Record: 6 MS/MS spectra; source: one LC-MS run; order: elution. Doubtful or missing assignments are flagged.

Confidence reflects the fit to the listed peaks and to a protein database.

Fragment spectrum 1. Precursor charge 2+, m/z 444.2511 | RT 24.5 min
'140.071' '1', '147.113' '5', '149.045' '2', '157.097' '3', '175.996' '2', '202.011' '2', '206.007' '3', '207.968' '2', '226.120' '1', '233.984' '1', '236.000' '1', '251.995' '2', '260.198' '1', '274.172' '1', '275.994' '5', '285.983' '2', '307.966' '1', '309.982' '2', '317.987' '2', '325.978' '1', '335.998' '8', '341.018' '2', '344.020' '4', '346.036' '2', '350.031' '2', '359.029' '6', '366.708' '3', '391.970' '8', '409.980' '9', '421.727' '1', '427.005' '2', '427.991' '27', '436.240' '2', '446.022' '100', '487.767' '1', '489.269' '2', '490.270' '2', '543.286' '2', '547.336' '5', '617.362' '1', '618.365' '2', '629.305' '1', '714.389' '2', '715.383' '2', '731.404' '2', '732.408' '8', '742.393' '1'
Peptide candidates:
* GVNKDNLK 0.80
* none of these 0.20
Marked peaks:
'140.071' '1' (unassigned), '147.113' '5' (y(1)+), '149.045' '2' (unassigned), '157.097' '3' (b(2)+), '175.996' '2' (unassigned), '202.011' '2' (unassigned), '206.007' '3' (unassigned), '207.968' '2' (unassigned), '226.120' '1' (unassigned), '233.984' '1' (unassigned), '236.000' '1' (unassigned), '251.995' '2' (unassigned), '260.198' '1' (y(2)+), '274.172' '1' (unassigned), '275.994' '5' (unassigned), '285.983' '2' (unassigned), '307.966' '1' (unassigned), '309.982' '2' (unassigned), '317.987' '2' (unassigned), '325.978' '1' (unassigned), '335.998' '8' (unassigned), '341.018' '2' (unassigned), '344.020' '4' (unassigned), '346.036' '2' (unassigned), '350.031' '2' (unassigned), '359.029' '6' (unassigned), '366.708' '3' (unassigned), '391.970' '8' (unassigned), '409.980' '9' (unassigned), '421.727' '1' (unassigned), '427.005' '2' (unassigned), '427.991' '27' (unassigned), '436.240' '2' (unassigned), '446.022' '100' (unassigned), '487.767' '1' (unassigned), '489.269' '2' (y(4)+), '490.270' '2' (unassigned), '543.286' '2' (unassigned), '547.336' '5' (unassigned), '617.362' '1' (y(5)+), '618.365' '2' (unassigned), '629.305' '1' (unassigned), '714.389' '2' (unassigned), '715.383' '2' (unassigned), '731.404' '2' (y(6)+), '732.408' '8' (unassigned), '742.393' '1' (unassigned)

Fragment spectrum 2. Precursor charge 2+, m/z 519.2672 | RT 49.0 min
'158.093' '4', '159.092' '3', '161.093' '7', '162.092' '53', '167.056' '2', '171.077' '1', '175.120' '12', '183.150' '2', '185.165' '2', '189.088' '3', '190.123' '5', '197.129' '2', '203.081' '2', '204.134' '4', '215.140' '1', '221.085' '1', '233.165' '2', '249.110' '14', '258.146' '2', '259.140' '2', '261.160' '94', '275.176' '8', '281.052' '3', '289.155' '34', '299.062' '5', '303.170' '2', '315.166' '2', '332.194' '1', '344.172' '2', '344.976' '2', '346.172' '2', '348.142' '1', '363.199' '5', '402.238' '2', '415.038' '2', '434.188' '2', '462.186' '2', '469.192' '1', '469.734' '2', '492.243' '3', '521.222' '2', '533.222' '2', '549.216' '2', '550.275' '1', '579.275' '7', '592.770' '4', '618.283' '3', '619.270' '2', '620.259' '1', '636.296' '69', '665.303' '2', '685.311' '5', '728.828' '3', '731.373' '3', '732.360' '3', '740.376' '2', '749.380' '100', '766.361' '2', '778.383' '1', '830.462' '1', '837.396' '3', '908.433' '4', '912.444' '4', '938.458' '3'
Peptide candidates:
* [+26.0157]-VYLGSESTR 0.75
* none of these 0.25
Marked peaks:
'158.093' '4' (y(1)-NH3+), '159.092' '3' (unassigned), '161.093' '7' (int. ST-CO), '162.092' '53' (unassigned), '167.056' '2' (unassigned), '171.077' '1' (int. ST-H2O), '175.120' '12' (y(1)+), '183.150' '2' (unassigned), '185.165' '2' (unassigned), '189.088' '3' (int. ST), '190.123' '5' (unassigned), '197.129' '2' (unassigned), '203.081' '2' (unassigned), '204.134' '4' (unassigned), '215.140' '1' (unassigned), '221.085' '1' (unassigned), '233.165' '2' (unassigned), '249.110' '14' (unassigned), '258.146' '2' (int. LGS), '259.140' '2' (y(2)-NH3+), '261.160' '94' (a(2)+), '275.176' '8' (unassigned), '281.052' '3' (unassigned), '289.155' '34' (b(2)+), '299.062' '5' (unassigned), '303.170' '2' (unassigned), '315.166' '2' (unassigned), '332.194' '1' (unassigned), '344.172' '2' (unassigned), '344.976' '2' (unassigned), '346.172' '2' (y(3)-NH3+), '348.142' '1' (unassigned), '363.199' '5' (y(3)+), '402.238' '2' (b(3)+), '415.038' '2' (unassigned), '434.188' '2' (unassigned), '462.186' '2' (unassigned), '469.192' '1' (unassigned), '469.734' '2' (unassigned), '492.243' '3' (y(4)+), '521.222' '2' (unassigned), '533.222' '2' (unassigned), '549.216' '2' (unassigned), '550.275' '1' (unassigned), '579.275' '7' (y(5)+), '592.770' '4' (unassigned), '618.283' '3' (y(6)-H2O+), '619.270' '2' (y(6)-NH3+), '620.259' '1' (unassigned), '636.296' '69' (y(6)+), '665.303' '2' (unassigned), '685.311' '5' (unassigned), '728.828' '3' (unassigned), '731.373' '3' (y(7)-H2O+), '732.360' '3' (y(7)-NH3+), '740.376' '2' (unassigned), '749.380' '100' (y(7)+), '766.361' '2' (unassigned), '778.383' '1' (unassigned), '830.462' '1' (unassigned), '837.396' '3' (unassigned), '908.433' '4' (unassigned), '912.444' '4' (y(8)+), '938.458' '3' (unassigned)

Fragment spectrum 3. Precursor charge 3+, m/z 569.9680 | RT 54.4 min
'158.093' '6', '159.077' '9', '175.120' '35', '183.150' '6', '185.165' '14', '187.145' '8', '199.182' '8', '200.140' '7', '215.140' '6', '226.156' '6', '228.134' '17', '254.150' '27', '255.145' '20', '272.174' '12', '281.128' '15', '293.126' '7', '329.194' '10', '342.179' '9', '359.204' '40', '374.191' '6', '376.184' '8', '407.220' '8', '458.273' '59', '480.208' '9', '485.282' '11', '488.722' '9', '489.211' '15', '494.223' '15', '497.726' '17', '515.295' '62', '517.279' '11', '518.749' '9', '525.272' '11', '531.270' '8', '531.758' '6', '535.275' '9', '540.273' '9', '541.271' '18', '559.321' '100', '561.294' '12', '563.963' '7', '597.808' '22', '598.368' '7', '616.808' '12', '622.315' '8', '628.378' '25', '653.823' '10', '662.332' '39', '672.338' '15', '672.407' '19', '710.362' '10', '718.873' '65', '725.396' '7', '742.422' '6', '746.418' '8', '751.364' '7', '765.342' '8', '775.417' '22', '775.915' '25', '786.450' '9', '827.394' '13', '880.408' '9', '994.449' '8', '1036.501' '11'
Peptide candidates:
* GTLLEKEENITVSPR plus a sodium ion in place of a proton (+21.982 Da), site not determined 0.90
Protein match: Photosystem I reaction center subunit III, chloroplastic (PSAF, P12356); Location: 213-227
Marked peaks:
'158.093' '6' (y(1)-NH3+), '159.077' '9' (b(2)+), '175.120' '35' (y(1)+), '183.150' '6' (unassigned), '185.165' '14' (unassigned), '187.145' '8' (int. TL-CO), '199.182' '8' (unassigned), '200.140' '7' (int. NI-CO), '215.140' '6' (int. TL), '226.156' '6' (unassigned), '228.134' '17' (int. NI), '254.150' '27' (b(3)-H2O+), '255.145' '20' (y(2)-NH3+), '272.174' '12' (y(2)+), '281.128' '15' (unassigned), '293.126' '7' (unassigned), '329.194' '10' (unassigned), '342.179' '9' (y(3)-NH3+), '359.204' '40' (y(3)+), '374.191' '6' (unassigned), '376.184' '8' (unassigned), '407.220' '8' (unassigned), '458.273' '59' (y(4)+), '480.208' '9' (unassigned), '485.282' '11' (unassigned), '488.722' '9' (unassigned), '489.211' '15' (unassigned), '494.223' '15' (unassigned), '497.726' '17' (unassigned), '515.295' '62' (unassigned), '517.279' '11' (y(13)+++), '518.749' '9' (b(9)++), '525.272' '11' (unassigned), '531.270' '8' (unassigned), '531.758' '6' (unassigned), '535.275' '9' (unassigned), '540.273' '9' (unassigned), '541.271' '18' (unassigned), '559.321' '100' (y(5)+), '561.294' '12' (unassigned), '563.963' '7' (precursor-H2O+++), '597.808' '22' (y(10)++), '598.368' '7' (unassigned), '616.808' '12' (b(11)-H2O++), '622.315' '8' (unassigned), '628.378' '25' (unassigned), '653.823' '10' (y(11)-NH3++), '662.332' '39' (y(11)++), '672.338' '15' (unassigned), '672.407' '19' (y(6)+), '710.362' '10' (b(13)-NH3++), '718.873' '65' (b(13)++), '725.396' '7' (unassigned), '742.422' '6' (unassigned), '746.418' '8' (unassigned), '751.364' '7' (unassigned), '765.342' '8' (unassigned), '775.417' '22' (y(13)++), '775.915' '25' (y(13)++ iso1), '786.450' '9' (y(7)+), '827.394' '13' (unassigned), '880.408' '9' (unassigned), '994.449' '8' (unassigned), '1036.501' '11' (b(9)+)

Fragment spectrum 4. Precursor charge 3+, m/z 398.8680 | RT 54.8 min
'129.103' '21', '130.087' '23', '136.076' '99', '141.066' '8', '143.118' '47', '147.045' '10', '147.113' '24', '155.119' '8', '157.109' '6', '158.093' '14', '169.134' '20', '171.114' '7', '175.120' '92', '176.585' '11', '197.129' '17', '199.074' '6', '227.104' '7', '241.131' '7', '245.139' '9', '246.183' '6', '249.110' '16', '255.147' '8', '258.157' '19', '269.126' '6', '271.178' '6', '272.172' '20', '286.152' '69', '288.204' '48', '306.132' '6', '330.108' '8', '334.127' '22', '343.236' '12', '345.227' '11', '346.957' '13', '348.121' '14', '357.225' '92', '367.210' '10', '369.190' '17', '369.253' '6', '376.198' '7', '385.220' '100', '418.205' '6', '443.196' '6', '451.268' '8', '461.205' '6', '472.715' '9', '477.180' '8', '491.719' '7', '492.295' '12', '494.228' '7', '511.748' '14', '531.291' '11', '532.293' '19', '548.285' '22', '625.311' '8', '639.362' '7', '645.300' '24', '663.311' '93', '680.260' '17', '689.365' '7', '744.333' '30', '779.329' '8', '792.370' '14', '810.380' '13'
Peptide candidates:
* REVFDD[-18.0106]YLR 0.80
* REVFD[-18.0106]DYLR 0.05
These differ only in where the modification sits.
Protein match: Geranylgeranyl diphosphate reductase, chloroplastic (CHLRE_01g050950v5, A8HNE8); Location: 171-179
Marked peaks (first sequence):
'129.103' '21' (unassigned), '130.087' '23' (unassigned), '136.076' '99' (immonium Y), '141.066' '8' (unassigned), '143.118' '47' (unassigned), '147.045' '10' (unassigned), '147.113' '24' (unassigned), '155.119' '8' (unassigned), '157.109' '6' (y(1)-H2O+), '158.093' '14' (y(1)-NH3+), '169.134' '20' (unassigned), '171.114' '7' (unassigned), '175.120' '92' (y(1)+), '176.585' '11' (unassigned), '197.129' '17' (unassigned), '199.074' '6' (unassigned), '227.104' '7' (unassigned), '241.131' '7' (unassigned), '245.139' '9' (unassigned), '246.183' '6' (unassigned), '249.110' '16' (unassigned), '255.147' '8' (unassigned), '258.157' '19' (a(2)+), '269.126' '6' (b(2)-NH3+), '271.178' '6' (y(2)-NH3+), '272.172' '20' (unassigned), '286.152' '69' (b(2)+), '288.204' '48' (y(2)+), '306.132' '6' (unassigned), '330.108' '8' (unassigned), '334.127' '22' (unassigned), '343.236' '12' (unassigned), '345.227' '11' (unassigned), '346.957' '13' (unassigned), '348.121' '14' (unassigned), '357.225' '92' (a(3)+), '367.210' '10' (b(3)-H2O+), '369.190' '17' (unassigned), '369.253' '6' (unassigned), '376.198' '7' (unassigned), '385.220' '100' (b(3)+), '418.205' '6' (unassigned), '443.196' '6' (unassigned), '451.268' '8' (y(3)+), '461.205' '6' (unassigned), '472.715' '9' (unassigned), '477.180' '8' (unassigned), '491.719' '7' (unassigned), '492.295' '12' (unassigned), '494.228' '7' (unassigned), '511.748' '14' (unassigned), '531.291' '11' (unassigned), '532.293' '19' (b(4)+), '548.285' '22' (y(4)+), '625.311' '8' (unassigned), '639.362' '7' (unassigned), '645.300' '24' (y(5)-H2O+), '663.311' '93' (y(5)+), '680.260' '17' (unassigned), '689.365' '7' (unassigned), '744.333' '30' (b(6)+), '779.329' '8' (unassigned), '792.370' '14' (y(6)-H2O+), '810.380' '13' (y(6)+)

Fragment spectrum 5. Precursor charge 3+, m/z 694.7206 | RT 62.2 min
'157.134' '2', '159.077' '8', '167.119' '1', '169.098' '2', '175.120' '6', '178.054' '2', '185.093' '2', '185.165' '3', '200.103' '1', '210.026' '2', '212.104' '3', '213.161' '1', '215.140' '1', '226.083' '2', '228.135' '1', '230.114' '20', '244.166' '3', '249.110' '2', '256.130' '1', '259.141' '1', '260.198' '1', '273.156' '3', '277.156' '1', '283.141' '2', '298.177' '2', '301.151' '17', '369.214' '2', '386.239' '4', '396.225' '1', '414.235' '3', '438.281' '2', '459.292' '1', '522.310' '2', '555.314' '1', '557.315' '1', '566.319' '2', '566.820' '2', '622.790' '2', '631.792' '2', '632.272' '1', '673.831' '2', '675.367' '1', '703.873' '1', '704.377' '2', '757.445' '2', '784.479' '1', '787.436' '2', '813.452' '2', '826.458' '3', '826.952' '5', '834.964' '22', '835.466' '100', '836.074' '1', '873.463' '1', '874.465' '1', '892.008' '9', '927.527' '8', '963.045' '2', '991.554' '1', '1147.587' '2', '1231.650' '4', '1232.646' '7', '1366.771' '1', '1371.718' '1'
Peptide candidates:
* TGAAIPAIRPGKQTAE[-18.0106]YVTR 0.25
* TGAAIPAIRPGKQT[-18.0106]AEYVTR 0.10
* none of these 0.65
These differ only in where the modification sits.
Marked peaks (first sequence):
'157.134' '2' (unassigned), '159.077' '8' (b(2)+), '167.119' '1' (unassigned), '169.098' '2' (unassigned), '175.120' '6' (y(1)+), '178.054' '2' (unassigned), '185.093' '2' (unassigned), '185.165' '3' (unassigned), '200.103' '1' (int. GAA), '210.026' '2' (unassigned), '212.104' '3' (b(3)-H2O+), '213.161' '1' (unassigned), '215.140' '1' (unassigned), '226.083' '2' (unassigned), '228.135' '1' (unassigned), '230.114' '20' (b(3)+), '244.166' '3' (unassigned), '249.110' '2' (unassigned), '256.130' '1' (unassigned), '259.141' '1' (y(2)-NH3+), '260.198' '1' (unassigned), '273.156' '3' (a(4)+), '277.156' '1' (unassigned), '283.141' '2' (b(4)-H2O+), '298.177' '2' (unassigned), '301.151' '17' (b(4)+), '369.214' '2' (unassigned), '386.239' '4' (a(5)+), '396.225' '1' (b(5)-H2O+), '414.235' '3' (b(5)+), '438.281' '2' (int. PAIR), '459.292' '1' (unassigned), '522.310' '2' (unassigned), '555.314' '1' (unassigned), '557.315' '1' (unassigned), '566.319' '2' (unassigned), '566.820' '2' (unassigned), '622.790' '2' (unassigned), '631.792' '2' (unassigned), '632.272' '1' (unassigned), '673.831' '2' (unassigned), '675.367' '1' (unassigned), '703.873' '1' (unassigned), '704.377' '2' (unassigned), '757.445' '2' (unassigned), '784.479' '1' (unassigned), '787.436' '2' (unassigned), '813.452' '2' (unassigned), '826.458' '3' (y(15)-NH3++), '826.952' '5' (unassigned), '834.964' '22' (y(15)++), '835.466' '100' (unassigned), '836.074' '1' (unassigned), '873.463' '1' (unassigned), '874.465' '1' (unassigned), '892.008' '9' (unassigned), '927.527' '8' (unassigned), '963.045' '2' (unassigned), '991.554' '1' (unassigned), '1147.587' '2' (unassigned), '1231.650' '4' (y(11)+), '1232.646' '7' (unassigned), '1366.771' '1' (unassigned), '1371.718' '1' (unassigned)

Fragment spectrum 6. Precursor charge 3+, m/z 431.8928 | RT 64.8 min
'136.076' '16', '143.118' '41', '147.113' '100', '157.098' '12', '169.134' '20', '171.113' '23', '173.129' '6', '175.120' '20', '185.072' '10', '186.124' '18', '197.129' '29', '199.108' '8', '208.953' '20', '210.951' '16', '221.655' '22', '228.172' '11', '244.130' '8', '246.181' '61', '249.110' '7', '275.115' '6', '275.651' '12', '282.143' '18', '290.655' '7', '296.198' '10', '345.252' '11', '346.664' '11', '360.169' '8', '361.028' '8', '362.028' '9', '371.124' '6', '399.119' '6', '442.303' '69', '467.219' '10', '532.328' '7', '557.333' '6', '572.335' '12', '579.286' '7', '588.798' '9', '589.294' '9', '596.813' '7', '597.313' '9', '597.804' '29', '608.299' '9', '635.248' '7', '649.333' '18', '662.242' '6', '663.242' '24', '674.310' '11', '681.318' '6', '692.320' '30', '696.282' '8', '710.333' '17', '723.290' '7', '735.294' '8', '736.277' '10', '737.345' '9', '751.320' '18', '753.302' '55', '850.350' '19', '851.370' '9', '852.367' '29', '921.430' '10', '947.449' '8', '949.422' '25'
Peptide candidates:
* VGLNSIEDPVVK with an aluminium ion in place of three protons (+23.958 Da) (unlocalised) 0.90
Protein match: Photosystem II protein PSBR, chloroplastic (PSBR, A0A2K3DMP5); Location: 39-50
Marked peaks:
'136.076' '16' (unassigned), '143.118' '41' (int. GL-CO), '147.113' '100' (y(1)+), '157.098' '12' (b(2)+), '169.134' '20' (int. PV-CO), '171.113' '23' (int. GL), '173.129' '6' (y(3)++), '175.120' '20' (unassigned), '185.072' '10' (unassigned), '186.124' '18' (unassigned), '197.129' '29' (int. PV), '199.108' '8' (unassigned), '208.953' '20' (unassigned), '210.951' '16' (unassigned), '221.655' '22' (y(4)++), '228.172' '11' (y(2)-H2O+), '244.130' '8' (unassigned), '246.181' '61' (y(2)+), '249.110' '7' (unassigned), '275.115' '6' (unassigned), '275.651' '12' (unassigned), '282.143' '18' (unassigned), '290.655' '7' (unassigned), '296.198' '10' (int. PVV), '345.252' '11' (y(3)+), '346.664' '11' (y(6)-H2O++), '360.169' '8' (unassigned), '361.028' '8' (unassigned), '362.028' '9' (unassigned), '371.124' '6' (unassigned), '399.119' '6' (unassigned), '442.303' '69' (y(4)+), '467.219' '10' (unassigned), '532.328' '7' (unassigned), '557.333' '6' (y(5)+), '572.335' '12' (unassigned), '579.286' '7' (unassigned), '588.798' '9' (y(11)-H2O++), '589.294' '9' (y(11)-NH3++), '596.813' '7' (unassigned), '597.313' '9' (unassigned), '597.804' '29' (y(11)++), '608.299' '9' (unassigned), '635.248' '7' (unassigned), '649.333' '18' (unassigned), '662.242' '6' (unassigned), '663.242' '24' (unassigned), '674.310' '11' (unassigned), '681.318' '6' (unassigned), '692.320' '30' (y(6)-H2O+), '696.282' '8' (unassigned), '710.333' '17' (y(6)+), '723.290' '7' (unassigned), '735.294' '8' (unassigned), '736.277' '10' (unassigned), '737.345' '9' (b(7)+), '751.320' '18' (unassigned), '753.302' '55' (unassigned), '850.350' '19' (unassigned), '851.370' '9' (unassigned), '852.367' '29' (b(8)+), '921.430' '10' (a(9)+), '947.449' '8' (unassigned), '949.422' '25' (b(9)+)

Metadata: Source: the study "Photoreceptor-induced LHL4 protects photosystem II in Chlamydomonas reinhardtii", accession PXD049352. Sample source (organism): Chlamydomonas reinhardtii. Mildly lysed cells crosslinked with DMTMM, thylakoids purified and separated by BN-PAGE; LHL4 bands excised, re-crosslinked, in-gel digested; 180 min LC gradient, Orbitrap Exploris 480, stepped HCD, charge 3-8. For digestion, trypsin was used. Recorded on Orbitrap Exploris 480.